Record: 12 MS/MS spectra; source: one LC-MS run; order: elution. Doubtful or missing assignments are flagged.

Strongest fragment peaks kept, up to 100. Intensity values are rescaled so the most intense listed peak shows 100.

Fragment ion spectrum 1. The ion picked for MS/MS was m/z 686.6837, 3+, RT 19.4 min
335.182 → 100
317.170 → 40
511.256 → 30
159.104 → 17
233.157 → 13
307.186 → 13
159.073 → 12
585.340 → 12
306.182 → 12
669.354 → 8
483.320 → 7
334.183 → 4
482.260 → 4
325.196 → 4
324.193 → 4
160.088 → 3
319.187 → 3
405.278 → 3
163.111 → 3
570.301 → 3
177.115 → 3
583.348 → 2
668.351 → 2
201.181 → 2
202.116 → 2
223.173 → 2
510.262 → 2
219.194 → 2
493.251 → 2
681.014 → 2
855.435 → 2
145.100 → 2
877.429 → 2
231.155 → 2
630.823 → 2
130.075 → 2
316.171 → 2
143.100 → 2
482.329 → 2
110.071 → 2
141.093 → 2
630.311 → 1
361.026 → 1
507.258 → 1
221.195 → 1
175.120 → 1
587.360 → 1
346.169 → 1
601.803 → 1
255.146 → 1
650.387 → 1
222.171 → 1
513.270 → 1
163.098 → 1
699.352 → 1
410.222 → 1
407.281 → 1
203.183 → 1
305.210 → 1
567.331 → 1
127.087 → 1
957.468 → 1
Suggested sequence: (+304.21)-GDRGETGPQGVEGPSGPR isolated at M+1, probability 75%
Marked peaks: {"175.12": "y1", "513.27": "y5", "570.30": "y6", "699.35": "y7", "855.44": "y9", "410.22": "b5²⁺", "601.80": "b9²⁺", "630.31": "b10²⁺", "255.15": "y2-NH3"}

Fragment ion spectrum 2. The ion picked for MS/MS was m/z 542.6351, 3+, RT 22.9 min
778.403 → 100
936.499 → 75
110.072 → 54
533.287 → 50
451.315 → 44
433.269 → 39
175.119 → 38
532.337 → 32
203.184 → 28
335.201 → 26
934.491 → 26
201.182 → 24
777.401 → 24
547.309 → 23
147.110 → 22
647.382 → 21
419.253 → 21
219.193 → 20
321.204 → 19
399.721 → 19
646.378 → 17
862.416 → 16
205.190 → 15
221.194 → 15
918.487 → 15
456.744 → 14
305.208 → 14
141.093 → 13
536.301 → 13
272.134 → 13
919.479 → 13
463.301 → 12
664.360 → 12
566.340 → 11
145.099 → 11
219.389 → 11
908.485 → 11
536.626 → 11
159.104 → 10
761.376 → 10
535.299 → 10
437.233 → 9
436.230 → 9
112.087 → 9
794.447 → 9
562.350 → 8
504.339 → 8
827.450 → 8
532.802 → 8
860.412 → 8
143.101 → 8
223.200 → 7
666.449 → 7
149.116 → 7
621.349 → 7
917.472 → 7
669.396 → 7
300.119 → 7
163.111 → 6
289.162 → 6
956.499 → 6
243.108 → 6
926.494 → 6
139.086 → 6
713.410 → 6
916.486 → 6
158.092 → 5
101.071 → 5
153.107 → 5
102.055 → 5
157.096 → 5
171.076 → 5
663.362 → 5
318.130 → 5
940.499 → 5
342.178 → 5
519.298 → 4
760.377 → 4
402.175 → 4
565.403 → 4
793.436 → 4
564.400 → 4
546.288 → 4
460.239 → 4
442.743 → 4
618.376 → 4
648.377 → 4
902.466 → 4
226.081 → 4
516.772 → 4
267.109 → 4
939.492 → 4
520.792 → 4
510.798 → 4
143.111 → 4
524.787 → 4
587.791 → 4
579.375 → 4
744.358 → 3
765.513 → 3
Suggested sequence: (+304.21)-QVHENFDK(+304.21) isolated at M+1, probability 99%
Marked peaks: {"451.32": "y1", "566.34": "y2", "713.41": "y3", "827.45": "y4", "956.50": "y5", "433.27": "b1", "532.34": "b2", "669.40": "b3", "335.20": "b3²⁺", "399.72": "b4²⁺", "456.74": "b5²⁺", "587.79": "b7²⁺", "504.34": "a2", "536.30": "precursor-H2O³⁺", "536.63": "precursor-NH3³⁺", "101.07": "imm Q", "102.06": "imm E", "110.07": "imm H"}

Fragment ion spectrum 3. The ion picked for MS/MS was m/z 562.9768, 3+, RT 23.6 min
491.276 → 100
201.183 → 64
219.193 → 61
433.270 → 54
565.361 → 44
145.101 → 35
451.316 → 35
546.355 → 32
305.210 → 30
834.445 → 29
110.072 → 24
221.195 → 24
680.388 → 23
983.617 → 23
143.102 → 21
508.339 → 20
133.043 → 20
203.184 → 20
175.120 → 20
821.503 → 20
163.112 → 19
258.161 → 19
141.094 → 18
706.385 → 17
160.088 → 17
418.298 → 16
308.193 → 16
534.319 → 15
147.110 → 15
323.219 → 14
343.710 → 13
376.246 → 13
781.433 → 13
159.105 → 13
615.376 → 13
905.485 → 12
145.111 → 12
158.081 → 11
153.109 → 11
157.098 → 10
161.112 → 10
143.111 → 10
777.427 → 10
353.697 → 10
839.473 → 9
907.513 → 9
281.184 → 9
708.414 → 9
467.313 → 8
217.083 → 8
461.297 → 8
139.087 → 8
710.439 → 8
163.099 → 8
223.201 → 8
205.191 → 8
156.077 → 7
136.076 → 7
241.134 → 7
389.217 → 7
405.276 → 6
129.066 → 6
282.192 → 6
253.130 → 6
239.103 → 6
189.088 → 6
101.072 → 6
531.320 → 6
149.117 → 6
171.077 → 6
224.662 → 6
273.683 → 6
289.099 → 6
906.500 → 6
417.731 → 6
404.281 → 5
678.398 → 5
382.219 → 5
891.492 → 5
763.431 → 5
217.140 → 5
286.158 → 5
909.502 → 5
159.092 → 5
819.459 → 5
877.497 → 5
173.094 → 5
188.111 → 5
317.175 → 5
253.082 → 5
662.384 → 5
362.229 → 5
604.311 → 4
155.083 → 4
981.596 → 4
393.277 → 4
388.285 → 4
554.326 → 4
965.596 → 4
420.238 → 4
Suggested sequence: (+304.21)-QLC(+57.02)AGATDGGK(+304.21) isolated at M+1, probability 99%
Marked peaks: {"451.32": "y1", "508.34": "y2", "565.36": "y3", "680.39": "y4", "781.43": "y5", "909.50": "y7", "433.27": "b1", "546.36": "b2", "706.39": "b3", "777.43": "b4", "834.45": "b5", "905.49": "b6", "662.38": "y4-H2O", "763.43": "y5-H2O", "382.22": "y5-H2O²⁺", "417.73": "y6-H2O²⁺", "891.49": "y7-H2O", "405.28": "a1", "678.40": "a3", "289.10": "internal C(+57.02)AG", "101.07": "imm Q", "133.04": "imm C(cam)", "305.21": "cleaved tag"}

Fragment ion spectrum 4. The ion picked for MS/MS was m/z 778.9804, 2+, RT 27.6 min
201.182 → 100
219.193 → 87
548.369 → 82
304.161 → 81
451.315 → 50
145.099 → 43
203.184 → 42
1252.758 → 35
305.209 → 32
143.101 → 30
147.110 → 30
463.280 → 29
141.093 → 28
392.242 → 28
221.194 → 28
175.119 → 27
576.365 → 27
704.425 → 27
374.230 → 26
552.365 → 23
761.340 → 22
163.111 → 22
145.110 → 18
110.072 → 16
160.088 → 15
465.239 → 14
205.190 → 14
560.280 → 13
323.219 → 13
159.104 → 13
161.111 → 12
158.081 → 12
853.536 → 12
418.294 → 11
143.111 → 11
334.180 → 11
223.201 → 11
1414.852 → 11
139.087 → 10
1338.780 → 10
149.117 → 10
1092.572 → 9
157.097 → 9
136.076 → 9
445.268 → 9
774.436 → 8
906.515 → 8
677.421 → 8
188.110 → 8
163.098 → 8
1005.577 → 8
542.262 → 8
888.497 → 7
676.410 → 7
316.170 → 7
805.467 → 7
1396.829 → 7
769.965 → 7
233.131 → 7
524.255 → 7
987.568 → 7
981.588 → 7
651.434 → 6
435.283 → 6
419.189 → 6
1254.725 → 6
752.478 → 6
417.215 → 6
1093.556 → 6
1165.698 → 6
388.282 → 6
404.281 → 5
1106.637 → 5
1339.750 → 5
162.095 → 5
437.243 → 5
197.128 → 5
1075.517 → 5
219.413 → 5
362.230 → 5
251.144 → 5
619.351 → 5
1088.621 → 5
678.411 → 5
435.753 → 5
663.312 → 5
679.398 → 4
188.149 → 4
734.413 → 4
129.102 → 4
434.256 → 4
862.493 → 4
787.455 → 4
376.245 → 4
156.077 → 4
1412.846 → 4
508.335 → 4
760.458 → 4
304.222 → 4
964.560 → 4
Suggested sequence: (+304.21)-SALQTTVTK(+304.21), probability 99%
Marked peaks: {"451.32": "y1", "552.37": "y2", "651.43": "y3", "752.48": "y4", "853.54": "y5", "981.59": "y6", "1165.70": "y8", "392.24": "b1", "463.28": "b2", "576.37": "b3", "704.43": "b4", "805.47": "b5", "906.52": "b6", "1005.58": "b7", "1106.64": "b8", "964.56": "y6-NH3", "445.27": "b2-H2O", "787.46": "b5-H2O", "888.50": "b6-H2O", "987.57": "b7-H2O", "1088.62": "b8-H2O", "435.28": "a2", "548.37": "a3", "769.97": "precursor-H2O²⁺", "305.21": "cleaved tag"}

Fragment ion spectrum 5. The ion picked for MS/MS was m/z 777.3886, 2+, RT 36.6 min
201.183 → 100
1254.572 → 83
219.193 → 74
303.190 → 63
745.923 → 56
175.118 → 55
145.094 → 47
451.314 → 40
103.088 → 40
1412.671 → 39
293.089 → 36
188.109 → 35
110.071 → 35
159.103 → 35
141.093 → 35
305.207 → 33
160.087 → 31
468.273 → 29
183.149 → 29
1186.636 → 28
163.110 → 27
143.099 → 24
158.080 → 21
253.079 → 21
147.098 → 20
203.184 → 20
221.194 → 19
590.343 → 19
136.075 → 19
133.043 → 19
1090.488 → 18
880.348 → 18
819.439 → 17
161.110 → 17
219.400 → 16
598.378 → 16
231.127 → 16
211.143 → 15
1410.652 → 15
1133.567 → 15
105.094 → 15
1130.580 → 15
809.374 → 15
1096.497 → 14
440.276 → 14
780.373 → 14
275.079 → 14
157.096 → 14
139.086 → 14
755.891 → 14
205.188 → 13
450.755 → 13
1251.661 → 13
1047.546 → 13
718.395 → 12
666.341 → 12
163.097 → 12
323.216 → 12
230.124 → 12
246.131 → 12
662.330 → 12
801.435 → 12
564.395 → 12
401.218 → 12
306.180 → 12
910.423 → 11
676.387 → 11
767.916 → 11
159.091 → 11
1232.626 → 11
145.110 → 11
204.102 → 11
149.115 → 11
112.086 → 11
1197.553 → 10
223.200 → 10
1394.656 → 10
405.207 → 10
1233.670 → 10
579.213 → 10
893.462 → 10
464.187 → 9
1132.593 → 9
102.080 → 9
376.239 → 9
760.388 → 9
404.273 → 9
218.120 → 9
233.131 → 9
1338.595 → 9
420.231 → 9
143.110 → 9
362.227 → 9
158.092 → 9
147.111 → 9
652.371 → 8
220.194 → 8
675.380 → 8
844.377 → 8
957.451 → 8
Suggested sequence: (+304.21)-GLDGATVETIC(+57.02)N, probability 70%
Marked peaks: {"293.09": "y2", "362.23": "b1", "590.34": "b3", "718.40": "b5", "819.44": "b6", "1047.55": "b8", "275.08": "y2-H2O", "801.44": "b6-H2O", "1130.58": "b9-H2O", "133.04": "imm C(cam)", "305.21": "cleaved tag"}

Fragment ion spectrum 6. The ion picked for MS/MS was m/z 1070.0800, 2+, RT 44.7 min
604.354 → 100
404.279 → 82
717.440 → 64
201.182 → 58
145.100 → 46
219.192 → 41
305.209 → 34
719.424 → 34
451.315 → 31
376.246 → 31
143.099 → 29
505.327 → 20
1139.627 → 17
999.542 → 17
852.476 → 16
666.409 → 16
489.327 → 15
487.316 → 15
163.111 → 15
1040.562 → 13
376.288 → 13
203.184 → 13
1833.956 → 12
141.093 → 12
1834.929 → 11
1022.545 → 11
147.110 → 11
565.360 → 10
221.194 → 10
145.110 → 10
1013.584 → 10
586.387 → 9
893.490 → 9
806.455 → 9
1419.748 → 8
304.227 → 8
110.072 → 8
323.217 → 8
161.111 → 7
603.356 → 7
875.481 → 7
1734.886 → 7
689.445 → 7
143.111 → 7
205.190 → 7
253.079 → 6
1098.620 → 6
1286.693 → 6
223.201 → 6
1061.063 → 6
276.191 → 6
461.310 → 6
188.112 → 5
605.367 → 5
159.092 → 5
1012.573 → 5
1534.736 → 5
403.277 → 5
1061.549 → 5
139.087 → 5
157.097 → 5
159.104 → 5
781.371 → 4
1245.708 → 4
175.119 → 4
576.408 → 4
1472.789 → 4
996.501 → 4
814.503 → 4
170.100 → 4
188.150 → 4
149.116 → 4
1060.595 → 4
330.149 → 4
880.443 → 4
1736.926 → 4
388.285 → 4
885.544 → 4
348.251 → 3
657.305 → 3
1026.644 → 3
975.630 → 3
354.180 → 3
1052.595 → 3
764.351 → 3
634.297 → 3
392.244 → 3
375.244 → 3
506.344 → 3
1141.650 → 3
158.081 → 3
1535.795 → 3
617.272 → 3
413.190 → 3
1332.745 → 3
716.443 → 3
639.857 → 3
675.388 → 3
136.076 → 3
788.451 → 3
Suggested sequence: (+304.21)-VTVDSSFVFGETNK(+304.21) isolated at M+1, probability 99%
Marked peaks: {"451.32": "y1", "565.36": "y2", "666.41": "y3", "852.48": "y5", "999.54": "y6", "1098.62": "y7", "1419.75": "y10", "1734.89": "y13", "404.28": "b1", "505.33": "b2", "719.42": "b4", "806.46": "b5", "893.49": "b6", "1040.56": "b7", "1139.63": "b8", "1286.69": "b9", "487.32": "b2-H2O", "586.39": "b3-H2O", "788.45": "b5-H2O", "875.48": "b6-H2O", "1022.55": "b7-H2O", "376.29": "a1", "576.41": "a3", "1061.06": "precursor-NH3²⁺"}

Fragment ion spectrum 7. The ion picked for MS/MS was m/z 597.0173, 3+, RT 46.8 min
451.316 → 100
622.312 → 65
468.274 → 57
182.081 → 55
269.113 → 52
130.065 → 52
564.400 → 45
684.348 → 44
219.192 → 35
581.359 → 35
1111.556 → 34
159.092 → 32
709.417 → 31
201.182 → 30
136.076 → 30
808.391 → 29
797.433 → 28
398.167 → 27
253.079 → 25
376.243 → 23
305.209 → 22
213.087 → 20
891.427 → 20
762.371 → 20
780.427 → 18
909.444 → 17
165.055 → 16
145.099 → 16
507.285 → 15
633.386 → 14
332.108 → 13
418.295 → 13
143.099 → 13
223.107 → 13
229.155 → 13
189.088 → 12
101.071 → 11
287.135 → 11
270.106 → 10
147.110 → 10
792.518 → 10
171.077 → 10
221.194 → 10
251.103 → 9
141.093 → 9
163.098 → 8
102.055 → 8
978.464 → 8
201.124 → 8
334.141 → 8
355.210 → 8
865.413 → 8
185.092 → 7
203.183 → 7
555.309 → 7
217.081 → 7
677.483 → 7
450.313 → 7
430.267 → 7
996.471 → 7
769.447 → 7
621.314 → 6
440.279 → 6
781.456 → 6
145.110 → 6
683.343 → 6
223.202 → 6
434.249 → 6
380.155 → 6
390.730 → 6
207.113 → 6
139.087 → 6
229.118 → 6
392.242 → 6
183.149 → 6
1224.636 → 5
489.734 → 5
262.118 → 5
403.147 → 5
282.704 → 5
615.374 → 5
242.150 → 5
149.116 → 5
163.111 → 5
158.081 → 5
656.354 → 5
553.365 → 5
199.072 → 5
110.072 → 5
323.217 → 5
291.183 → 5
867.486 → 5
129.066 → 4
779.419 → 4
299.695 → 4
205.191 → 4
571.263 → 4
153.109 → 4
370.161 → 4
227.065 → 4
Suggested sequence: (+304.21)-YIQASEDLLK(+304.21) isolated at M+1, probability 99%
Marked peaks: {"451.32": "y1", "564.40": "y2", "282.70": "y2²⁺", "677.48": "y3", "792.52": "y4", "468.27": "b1", "581.36": "b2", "709.42": "b3", "867.49": "b5", "1111.56": "b7", "1224.64": "b8", "440.28": "a1", "553.37": "a2", "287.14": "internal QAS", "332.11": "internal SED", "403.15": "internal ASED", "101.07": "imm Q", "102.06": "imm E", "136.08": "imm Y"}

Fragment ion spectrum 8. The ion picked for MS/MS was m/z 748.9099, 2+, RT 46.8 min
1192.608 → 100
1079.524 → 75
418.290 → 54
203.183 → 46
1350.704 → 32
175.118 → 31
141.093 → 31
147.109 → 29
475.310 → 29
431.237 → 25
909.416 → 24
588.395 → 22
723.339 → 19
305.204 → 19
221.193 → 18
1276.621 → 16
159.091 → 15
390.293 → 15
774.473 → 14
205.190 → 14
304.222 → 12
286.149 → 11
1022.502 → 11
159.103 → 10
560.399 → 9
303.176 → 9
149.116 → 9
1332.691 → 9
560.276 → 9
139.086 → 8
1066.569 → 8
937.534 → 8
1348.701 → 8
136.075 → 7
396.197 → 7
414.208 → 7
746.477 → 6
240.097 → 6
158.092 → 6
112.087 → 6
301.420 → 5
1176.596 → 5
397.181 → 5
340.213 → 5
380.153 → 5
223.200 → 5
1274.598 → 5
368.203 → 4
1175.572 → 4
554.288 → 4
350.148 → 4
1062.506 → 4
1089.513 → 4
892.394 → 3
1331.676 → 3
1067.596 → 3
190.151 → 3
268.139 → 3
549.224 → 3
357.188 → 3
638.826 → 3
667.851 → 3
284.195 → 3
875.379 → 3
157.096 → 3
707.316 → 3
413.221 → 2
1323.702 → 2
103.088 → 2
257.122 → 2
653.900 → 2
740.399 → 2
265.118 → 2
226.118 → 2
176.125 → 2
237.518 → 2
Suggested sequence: (+304.21)-LGLWYEQQR, probability 99%
Marked peaks: {"175.12": "y1", "303.18": "y2", "431.24": "y3", "560.28": "y4", "723.34": "y5", "909.42": "y6", "1022.50": "y7", "1079.52": "y8", "418.29": "b1", "475.31": "b2", "588.40": "b3", "774.47": "b4", "937.53": "b5", "1066.57": "b6", "158.09": "y1-NH3", "286.15": "y2-NH3", "413.22": "y3-H2O", "414.21": "y3-NH3", "892.39": "y6-NH3", "1062.51": "y8-NH3", "390.29": "a1", "560.40": "a3", "746.48": "a4", "740.40": "precursor-NH3²⁺", "257.12": "internal QQ", "350.15": "internal WY", "357.19": "internal GLW", "549.22": "internal YEQQ", "112.09": "imm R-NH3", "136.08": "imm Y", "159.09": "imm W"}

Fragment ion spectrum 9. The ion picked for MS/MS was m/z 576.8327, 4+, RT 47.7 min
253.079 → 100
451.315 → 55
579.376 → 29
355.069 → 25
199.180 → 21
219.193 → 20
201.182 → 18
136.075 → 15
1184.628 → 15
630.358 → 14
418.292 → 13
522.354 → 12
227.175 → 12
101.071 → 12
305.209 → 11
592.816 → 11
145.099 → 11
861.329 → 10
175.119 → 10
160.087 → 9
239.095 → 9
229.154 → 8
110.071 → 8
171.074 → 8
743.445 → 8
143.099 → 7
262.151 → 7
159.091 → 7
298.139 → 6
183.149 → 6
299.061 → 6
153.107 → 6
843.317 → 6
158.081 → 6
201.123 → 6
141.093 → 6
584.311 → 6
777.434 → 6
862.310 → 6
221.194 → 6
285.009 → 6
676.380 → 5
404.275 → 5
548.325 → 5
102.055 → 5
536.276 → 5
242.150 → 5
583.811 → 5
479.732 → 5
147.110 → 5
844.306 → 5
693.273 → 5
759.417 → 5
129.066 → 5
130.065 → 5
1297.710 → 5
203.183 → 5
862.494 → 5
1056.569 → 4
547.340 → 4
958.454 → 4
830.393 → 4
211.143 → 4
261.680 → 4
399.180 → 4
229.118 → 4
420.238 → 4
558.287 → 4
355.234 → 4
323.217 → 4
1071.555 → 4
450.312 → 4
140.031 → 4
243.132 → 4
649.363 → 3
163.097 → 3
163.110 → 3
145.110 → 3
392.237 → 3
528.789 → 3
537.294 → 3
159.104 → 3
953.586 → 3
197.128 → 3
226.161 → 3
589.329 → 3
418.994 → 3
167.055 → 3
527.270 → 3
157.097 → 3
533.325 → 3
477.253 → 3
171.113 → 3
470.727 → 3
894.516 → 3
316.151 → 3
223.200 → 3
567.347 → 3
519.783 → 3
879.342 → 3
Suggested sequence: ILQSIRDETQIISDLGAK(+304.21), probability 99%
Marked peaks: {"451.32": "y1", "226.16": "y1²⁺", "522.35": "y2", "261.68": "y2²⁺", "579.38": "y3", "894.52": "y6", "227.18": "b2", "355.23": "b3", "1056.57": "b9", "528.79": "b9²⁺", "1184.63": "b10", "592.82": "b10²⁺", "1297.71": "b11", "649.36": "b11²⁺", "519.78": "b9-H2O²⁺", "583.81": "b10-H2O²⁺", "584.31": "b10-NH3²⁺", "199.18": "a2", "242.15": "internal LGA", "298.14": "internal ISD-H2O", "316.15": "internal ISD", "101.07": "imm Q", "102.06": "imm E"}

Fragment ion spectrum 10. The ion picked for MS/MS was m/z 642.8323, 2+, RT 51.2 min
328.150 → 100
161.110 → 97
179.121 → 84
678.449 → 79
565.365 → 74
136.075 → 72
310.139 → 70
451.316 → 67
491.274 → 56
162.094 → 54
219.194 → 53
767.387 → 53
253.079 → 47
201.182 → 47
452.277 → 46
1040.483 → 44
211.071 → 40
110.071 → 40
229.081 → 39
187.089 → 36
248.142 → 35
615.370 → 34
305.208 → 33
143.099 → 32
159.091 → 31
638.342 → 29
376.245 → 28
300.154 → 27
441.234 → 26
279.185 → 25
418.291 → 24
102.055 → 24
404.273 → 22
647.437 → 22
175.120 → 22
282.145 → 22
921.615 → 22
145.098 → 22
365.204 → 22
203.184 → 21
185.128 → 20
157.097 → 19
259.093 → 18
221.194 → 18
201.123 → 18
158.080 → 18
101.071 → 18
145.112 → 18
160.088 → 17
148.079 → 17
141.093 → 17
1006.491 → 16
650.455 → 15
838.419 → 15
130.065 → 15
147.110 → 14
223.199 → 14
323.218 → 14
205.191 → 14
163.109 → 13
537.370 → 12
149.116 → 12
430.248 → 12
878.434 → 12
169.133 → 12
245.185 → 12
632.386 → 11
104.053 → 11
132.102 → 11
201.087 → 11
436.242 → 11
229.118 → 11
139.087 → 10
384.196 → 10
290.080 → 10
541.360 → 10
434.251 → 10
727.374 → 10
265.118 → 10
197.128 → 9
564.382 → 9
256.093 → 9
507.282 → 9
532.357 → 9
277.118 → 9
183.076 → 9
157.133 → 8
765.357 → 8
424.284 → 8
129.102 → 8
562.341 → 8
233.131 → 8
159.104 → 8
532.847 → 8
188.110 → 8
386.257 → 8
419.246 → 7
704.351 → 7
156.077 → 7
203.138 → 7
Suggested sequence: (+304.21)-ADFEASDLL, probability 85%
Marked peaks: {"132.10": "y1", "245.19": "y2", "376.25": "b1", "491.27": "b2", "638.34": "b3", "767.39": "b4", "838.42": "b5", "1040.48": "b7", "102.06": "imm E"}

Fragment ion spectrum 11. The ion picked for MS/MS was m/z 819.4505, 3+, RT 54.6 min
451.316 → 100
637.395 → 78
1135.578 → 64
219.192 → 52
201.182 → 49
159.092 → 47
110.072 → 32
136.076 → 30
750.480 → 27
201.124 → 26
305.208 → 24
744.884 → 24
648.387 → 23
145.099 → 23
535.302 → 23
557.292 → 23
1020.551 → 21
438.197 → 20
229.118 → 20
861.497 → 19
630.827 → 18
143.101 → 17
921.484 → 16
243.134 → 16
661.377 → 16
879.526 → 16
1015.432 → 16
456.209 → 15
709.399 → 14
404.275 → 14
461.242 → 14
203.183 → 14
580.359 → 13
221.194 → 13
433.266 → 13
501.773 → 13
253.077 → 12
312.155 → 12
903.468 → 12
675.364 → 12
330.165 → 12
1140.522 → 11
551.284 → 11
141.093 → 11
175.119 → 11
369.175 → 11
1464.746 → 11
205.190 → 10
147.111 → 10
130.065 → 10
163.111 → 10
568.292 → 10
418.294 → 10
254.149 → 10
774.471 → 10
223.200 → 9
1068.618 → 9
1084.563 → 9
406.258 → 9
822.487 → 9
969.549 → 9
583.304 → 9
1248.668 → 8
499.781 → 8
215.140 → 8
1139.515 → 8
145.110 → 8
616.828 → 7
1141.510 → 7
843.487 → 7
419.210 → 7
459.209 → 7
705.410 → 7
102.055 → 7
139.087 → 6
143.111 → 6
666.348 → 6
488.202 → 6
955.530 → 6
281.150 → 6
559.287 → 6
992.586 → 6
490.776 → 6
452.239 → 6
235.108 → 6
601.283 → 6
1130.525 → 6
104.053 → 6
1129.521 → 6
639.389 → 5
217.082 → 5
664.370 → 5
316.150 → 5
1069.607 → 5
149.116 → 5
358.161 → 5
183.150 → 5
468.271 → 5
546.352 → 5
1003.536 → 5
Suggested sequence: (+304.21)-QIDLSHNFIDFIEEK(+304.21), probability 99%
Marked peaks: {"451.32": "y1", "580.36": "y2", "709.40": "y3", "822.49": "y4", "969.55": "y5", "1084.56": "y6", "433.27": "b1", "546.35": "b2", "661.38": "b3", "774.47": "b4", "861.50": "b5", "499.78": "b6²⁺", "1003.54": "y14-H2O²⁺", "843.49": "b5-H2O", "490.78": "b6-H2O²⁺", "102.06": "imm E", "110.07": "imm H", "305.21": "cleaved tag"}

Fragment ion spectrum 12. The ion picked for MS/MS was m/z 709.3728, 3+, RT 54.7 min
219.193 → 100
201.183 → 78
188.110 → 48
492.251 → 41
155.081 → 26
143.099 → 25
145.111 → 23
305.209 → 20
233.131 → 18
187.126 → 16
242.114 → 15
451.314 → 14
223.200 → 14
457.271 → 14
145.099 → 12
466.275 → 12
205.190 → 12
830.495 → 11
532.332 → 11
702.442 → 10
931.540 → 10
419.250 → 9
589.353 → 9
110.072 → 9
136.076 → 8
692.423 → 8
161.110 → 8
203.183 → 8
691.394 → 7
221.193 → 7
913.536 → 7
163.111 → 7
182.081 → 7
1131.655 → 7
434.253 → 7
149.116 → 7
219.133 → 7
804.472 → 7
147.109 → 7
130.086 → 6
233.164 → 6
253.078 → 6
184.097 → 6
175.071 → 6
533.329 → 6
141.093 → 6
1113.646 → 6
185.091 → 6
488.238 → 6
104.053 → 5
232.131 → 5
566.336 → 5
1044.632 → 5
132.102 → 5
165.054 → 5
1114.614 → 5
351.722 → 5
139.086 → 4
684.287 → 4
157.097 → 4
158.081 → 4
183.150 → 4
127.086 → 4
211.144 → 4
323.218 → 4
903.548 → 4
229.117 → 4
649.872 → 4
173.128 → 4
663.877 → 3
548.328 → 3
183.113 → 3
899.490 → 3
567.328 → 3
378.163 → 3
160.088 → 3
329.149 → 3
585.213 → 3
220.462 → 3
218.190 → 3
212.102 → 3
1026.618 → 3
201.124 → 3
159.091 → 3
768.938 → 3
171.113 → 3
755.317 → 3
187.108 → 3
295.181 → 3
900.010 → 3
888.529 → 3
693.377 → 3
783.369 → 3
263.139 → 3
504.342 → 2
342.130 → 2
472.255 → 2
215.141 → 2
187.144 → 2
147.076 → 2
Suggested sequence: (+304.21)-EVTGLVTQGHPLFNFY, probability 65%
Marked peaks: {"182.08": "y1", "329.15": "y2", "434.25": "b1", "533.33": "b2", "691.39": "b4", "804.47": "b5", "903.55": "b6", "663.88": "b10²⁺", "768.94": "b12²⁺", "899.49": "b14²⁺", "783.37": "y6-NH3", "110.07": "imm H", "136.08": "imm Y"}

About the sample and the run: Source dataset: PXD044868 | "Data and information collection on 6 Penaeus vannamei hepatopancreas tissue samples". organism=Penaeus vannamei. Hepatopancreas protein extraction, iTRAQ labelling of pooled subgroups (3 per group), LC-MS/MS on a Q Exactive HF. Recorded for this sample: material: hepatopancreas; treatment: white spot syndrome virus infection; time: 12 h post infection. Enzyme: trypsin. MS instrument: Q Exactive HF.